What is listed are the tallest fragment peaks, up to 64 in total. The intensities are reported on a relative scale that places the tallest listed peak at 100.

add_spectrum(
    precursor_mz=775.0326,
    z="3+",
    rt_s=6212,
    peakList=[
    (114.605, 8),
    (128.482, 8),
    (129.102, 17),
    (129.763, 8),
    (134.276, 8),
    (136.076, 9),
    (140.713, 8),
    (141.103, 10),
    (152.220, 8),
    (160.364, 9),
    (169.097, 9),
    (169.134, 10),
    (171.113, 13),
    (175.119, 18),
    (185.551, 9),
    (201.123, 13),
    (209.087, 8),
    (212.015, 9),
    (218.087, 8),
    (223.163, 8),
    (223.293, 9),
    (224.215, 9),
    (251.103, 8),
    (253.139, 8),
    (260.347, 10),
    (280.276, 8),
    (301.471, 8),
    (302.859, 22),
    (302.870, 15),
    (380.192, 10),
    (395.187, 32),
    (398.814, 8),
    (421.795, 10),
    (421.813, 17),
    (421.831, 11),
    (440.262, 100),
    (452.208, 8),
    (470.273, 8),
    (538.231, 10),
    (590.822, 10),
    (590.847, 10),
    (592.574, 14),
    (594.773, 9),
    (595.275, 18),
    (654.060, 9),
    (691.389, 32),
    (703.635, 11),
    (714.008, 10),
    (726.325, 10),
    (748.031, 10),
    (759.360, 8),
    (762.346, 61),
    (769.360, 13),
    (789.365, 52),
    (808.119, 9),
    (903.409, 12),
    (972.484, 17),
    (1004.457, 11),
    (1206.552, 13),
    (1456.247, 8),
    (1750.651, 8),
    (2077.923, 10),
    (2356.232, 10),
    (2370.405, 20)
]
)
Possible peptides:
- KSDC[Carbamidomethyl]TGLPLSM[Oxidation]LTNPAT[Phospho]PPAR - strong, 90%
Precursor mass error: +0.5 ppm
Backbone bonds with an ion: 9 of 20
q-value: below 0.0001
Species: Homo sapiens
Neutral mass: 2322.076 Da
Order taken from the database: K1-L7, P8-L9, S10-M11, P15-T17
Identified fragments: 175.119: y1, 440.262: y4, 789.365: y7, 395.187: y7++, 903.409: y8, 452.208: y8++, 1004.457: y9, 762.346: b7, 972.484: b9, 1206.552: b11, 2077.923: b19, 691.389: y7-H3PO4, 594.773: b11-H2O++, 759.360: b14-NH3++, 769.360: prec-NH3+++, 141.103: int. PA-CO, 169.097: int. PA, 171.113: int. GL, 201.123: int. LS

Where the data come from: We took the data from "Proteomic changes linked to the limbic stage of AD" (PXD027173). Species: Homo sapiens. Conditions of this sample: material: brain tissue, entorhinal cortex; clinical group: Alzheimer's disease (Braak stage III-IV); extract: Fe(III)-IMAC phosphopeptide enrichment. Cleaved with trypsin. The measurements used Q Exactive HF as the mass spectrometer and HCD for fragmentation.